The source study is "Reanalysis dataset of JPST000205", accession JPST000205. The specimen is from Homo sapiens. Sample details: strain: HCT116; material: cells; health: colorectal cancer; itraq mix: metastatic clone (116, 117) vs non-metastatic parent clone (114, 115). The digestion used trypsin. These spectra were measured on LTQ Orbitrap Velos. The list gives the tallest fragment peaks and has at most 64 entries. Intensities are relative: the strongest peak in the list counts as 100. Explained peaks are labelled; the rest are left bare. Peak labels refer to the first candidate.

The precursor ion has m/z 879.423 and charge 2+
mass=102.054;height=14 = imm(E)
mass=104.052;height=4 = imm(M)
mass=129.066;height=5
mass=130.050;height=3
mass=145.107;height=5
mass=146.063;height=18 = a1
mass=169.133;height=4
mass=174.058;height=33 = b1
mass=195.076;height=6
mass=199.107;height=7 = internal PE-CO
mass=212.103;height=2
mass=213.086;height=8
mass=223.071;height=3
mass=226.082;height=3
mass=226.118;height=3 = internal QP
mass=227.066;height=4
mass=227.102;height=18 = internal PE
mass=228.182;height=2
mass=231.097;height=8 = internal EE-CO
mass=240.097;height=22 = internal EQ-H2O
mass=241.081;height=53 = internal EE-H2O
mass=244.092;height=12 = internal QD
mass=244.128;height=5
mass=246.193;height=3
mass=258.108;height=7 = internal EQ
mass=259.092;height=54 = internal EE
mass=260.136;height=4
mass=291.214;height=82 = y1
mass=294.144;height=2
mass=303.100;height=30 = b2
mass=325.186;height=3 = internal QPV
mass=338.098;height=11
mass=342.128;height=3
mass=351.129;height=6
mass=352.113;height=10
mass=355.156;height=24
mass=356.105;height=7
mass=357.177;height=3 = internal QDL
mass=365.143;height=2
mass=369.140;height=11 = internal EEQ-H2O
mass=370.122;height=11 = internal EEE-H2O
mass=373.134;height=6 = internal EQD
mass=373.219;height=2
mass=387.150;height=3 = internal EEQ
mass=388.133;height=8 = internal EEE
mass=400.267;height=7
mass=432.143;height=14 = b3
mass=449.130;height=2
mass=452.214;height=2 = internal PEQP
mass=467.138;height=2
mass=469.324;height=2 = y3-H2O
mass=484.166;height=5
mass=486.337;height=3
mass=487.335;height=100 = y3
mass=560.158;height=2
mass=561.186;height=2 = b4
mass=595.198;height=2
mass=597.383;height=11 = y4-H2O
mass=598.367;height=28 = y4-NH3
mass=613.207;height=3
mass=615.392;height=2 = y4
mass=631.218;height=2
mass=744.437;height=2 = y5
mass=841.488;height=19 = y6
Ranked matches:
#1 [+42.0106]-MEEEQDLPEQPVK[+144.1021]	almost certain
Matched intensity: 79%
Bonds covered: 9 of 12
Source protein: Protein phosphatase EYA3 (EYA3, Q99504)
Position in protein: 1-13
Protein's organism: Homo sapiens
Precursor neutral mass: 1756.831 Da